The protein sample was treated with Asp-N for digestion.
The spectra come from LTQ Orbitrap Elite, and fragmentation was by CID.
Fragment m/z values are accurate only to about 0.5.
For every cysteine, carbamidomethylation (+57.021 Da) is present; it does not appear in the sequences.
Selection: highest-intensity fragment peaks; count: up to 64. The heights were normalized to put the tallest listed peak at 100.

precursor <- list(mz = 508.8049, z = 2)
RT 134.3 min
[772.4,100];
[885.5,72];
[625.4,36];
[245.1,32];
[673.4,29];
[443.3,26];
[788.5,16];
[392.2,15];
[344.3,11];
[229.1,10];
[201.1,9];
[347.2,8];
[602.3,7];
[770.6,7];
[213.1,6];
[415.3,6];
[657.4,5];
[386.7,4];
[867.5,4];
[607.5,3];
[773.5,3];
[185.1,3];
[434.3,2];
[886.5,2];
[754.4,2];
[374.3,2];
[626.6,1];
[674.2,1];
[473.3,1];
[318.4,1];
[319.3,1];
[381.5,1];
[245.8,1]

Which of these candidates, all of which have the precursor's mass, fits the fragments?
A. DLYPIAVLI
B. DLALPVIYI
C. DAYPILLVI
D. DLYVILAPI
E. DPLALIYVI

The peptide is DLYPIAVLI (A).

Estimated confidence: secure
Peaks accounted for:
a2	201.1
b2	229.1
y2	245.1
y3	344.3
b3	392.2
y4	415.3
b5	602.3
y6-H2O	607.5
y6	625.4
y6 M+1	626.6
b6	673.4
b6 M+1	674.2
b7-H2O	754.4
y7-H2O	770.6
b7	772.4
b7 M+1	773.5
y7	788.5
b8-H2O	867.5
b8	885.5
b8 M+1	886.5